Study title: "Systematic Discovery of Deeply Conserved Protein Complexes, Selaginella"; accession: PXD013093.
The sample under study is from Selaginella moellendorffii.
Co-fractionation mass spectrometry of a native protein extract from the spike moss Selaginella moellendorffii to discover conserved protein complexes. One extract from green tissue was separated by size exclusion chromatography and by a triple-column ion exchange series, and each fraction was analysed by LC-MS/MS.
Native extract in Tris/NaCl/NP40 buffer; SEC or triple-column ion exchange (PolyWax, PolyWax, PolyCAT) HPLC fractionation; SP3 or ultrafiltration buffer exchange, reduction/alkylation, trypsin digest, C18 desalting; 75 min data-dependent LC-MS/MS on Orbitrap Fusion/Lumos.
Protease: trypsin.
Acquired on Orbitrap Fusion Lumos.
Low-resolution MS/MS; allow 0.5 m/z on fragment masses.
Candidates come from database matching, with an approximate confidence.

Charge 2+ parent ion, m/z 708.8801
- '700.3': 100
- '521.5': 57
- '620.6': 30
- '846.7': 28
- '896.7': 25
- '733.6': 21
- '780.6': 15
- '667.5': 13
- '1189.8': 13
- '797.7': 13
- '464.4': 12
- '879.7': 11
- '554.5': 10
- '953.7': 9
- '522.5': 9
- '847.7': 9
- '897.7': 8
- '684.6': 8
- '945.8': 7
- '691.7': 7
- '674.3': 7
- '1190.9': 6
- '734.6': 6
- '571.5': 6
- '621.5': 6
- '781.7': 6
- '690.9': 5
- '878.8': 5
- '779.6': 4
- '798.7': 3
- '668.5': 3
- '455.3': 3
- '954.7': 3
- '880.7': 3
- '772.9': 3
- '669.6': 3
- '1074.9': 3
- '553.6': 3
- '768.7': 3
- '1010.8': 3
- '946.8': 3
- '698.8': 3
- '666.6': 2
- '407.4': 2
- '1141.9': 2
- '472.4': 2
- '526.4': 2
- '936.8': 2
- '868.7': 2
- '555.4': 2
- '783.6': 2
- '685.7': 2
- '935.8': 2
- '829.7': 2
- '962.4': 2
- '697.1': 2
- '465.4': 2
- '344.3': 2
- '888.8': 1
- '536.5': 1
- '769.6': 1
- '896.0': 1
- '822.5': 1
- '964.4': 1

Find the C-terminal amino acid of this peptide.
It is arginine (R).

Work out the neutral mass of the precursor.
1415.746 Da. Working: subtract the proton mass 1.00728 from the m/z, then multiply by 2.

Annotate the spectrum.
[(407.4, "y3 +MTR"), (464.4, "y4 +G"), (521.5, "y5 +G"), (620.6, "y6 +V"), (733.6, "y7 +L"), (846.7, "y8 +L"), (945.8, "y9 +V"), (1074.9, "y10 +E"), (1189.8, "y11 +D"), (571.5, "b5"), (684.6, "b6 +L"), (797.7, "b7 +L"), (896.7, "b8 +V"), (953.7, "b9 +G"), (1010.8, "b10 +G"), (1141.9, "b11 +M"), (455.3, "b4-NH3"), (553.6, "b5-H2O"), (554.5, "b5-NH3"), (666.6, "b6-H2O"), (667.5, "b6-NH3"), (779.6, "b7-H2O"), (780.6, "b7-NH3"), (878.8, "b8-H2O"), (879.7, "b8-NH3"), (700.3, "p-H2O++"), (465.4, "y4 M+1"), (522.5, "y5 M+1"), (555.4, "b5-NH3 M+1"), (621.5, "y6 M+1"), (668.5, "b6-NH3 M+1"), (685.7, "b6 M+1"), (734.6, "y7 M+1"), (781.7, "b7-NH3 M+1"), (798.7, "b7 M+1"), (847.7, "y8 M+1"), (880.7, "b8-NH3 M+1"), (897.7, "b8 M+1"), (946.8, "y9 M+1"), (954.7, "b9 M+1"), (1190.9, "y11 M+1")]

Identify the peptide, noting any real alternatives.
QVDEVLLVGGMTR
Certainty: very strong

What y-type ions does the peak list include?
y3, y4, y5, y6, y7, y8, y9, y10 and y11.

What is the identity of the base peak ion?
m/z 700.3 is identified as p-H2O++, representing the whole peptide after loss of water.